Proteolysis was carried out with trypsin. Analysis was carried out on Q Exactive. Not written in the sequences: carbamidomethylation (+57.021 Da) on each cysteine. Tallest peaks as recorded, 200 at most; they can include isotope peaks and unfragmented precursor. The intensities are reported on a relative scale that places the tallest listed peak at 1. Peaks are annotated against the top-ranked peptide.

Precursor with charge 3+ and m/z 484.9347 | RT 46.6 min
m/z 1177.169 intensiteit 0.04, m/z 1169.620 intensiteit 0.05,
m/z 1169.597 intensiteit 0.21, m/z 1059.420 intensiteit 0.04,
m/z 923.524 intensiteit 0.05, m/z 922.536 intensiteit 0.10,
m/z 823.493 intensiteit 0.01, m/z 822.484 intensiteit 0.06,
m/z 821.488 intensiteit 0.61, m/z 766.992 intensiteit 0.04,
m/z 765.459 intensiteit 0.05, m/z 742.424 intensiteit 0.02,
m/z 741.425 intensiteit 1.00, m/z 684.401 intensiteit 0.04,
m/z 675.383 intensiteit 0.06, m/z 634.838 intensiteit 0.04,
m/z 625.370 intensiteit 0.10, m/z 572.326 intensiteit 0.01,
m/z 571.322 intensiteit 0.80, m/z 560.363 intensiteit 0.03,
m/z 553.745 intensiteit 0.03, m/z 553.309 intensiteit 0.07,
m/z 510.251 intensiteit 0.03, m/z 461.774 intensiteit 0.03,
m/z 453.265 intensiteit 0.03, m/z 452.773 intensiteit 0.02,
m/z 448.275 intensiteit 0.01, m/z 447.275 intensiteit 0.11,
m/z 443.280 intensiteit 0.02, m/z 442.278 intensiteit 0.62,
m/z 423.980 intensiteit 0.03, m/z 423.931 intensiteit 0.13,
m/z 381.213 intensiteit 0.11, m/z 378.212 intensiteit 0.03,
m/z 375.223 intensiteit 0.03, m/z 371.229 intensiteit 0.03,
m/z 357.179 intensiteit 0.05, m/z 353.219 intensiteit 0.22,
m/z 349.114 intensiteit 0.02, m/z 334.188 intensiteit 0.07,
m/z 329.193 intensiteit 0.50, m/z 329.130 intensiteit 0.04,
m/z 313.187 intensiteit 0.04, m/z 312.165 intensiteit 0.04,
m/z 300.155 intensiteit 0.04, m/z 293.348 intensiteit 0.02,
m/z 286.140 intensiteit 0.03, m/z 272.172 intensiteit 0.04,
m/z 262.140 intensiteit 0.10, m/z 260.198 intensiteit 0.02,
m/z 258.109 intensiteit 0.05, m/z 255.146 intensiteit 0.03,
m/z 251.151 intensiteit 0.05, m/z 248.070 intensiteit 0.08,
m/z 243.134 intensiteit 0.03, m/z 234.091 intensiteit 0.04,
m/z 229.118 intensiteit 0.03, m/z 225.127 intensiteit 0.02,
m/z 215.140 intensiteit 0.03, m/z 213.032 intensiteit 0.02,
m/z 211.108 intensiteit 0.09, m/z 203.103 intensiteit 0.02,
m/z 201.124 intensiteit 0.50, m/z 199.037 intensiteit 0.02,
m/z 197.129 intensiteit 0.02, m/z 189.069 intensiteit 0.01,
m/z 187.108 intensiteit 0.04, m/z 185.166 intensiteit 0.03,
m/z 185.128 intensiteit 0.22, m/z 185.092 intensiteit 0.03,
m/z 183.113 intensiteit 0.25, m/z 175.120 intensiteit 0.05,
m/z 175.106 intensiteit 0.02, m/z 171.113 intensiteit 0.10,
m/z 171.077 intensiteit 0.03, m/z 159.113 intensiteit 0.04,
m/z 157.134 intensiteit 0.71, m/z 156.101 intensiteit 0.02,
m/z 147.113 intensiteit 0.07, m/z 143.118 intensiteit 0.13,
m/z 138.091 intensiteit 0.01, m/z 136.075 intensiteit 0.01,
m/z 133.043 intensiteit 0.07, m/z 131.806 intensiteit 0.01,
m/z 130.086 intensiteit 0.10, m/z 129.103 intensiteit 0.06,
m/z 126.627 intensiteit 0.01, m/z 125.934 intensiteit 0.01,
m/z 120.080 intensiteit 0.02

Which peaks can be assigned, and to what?
y1 at 147.11, y2 at 262.14, y3 at 375.22, y5 at 625.37, y5^2+ at 313.19, y7 at 821.49, y8 at 922.54, y8^2+ at 461.77, y10 at 1169.60, y11^2+ at 634.84, b2 at 185.13, b4 at 371.23, y1-H2O at 129.10, y1-NH3 at 130.09, b4-H2O at 353.22, a2 at 157.13, int. PVH at 334.19, int. PVHL at 447.28, int. PVHLID at 675.38, imm C(cam) at 133.04, int. PVHL isotope at 448.28, y7 isotope at 822.48, y7 2nd isotope at 823.49

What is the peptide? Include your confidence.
{"AIVSCTPVHLIDK": "near certain, 99%"}

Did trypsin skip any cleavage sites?
None present.

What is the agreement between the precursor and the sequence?
The expected m/z is 484.9342, making the error +1.1 ppm.

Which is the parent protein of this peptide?
Ras-related protein Rab-40C (RAB40C, Q96S21, Homo sapiens), residues 199 to 211 (not unique: other genes encoding it, 1).

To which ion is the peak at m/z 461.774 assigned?
m/z 461.774 is y8^2+: the last 8 residues (TPVHLIDK), charge 2+.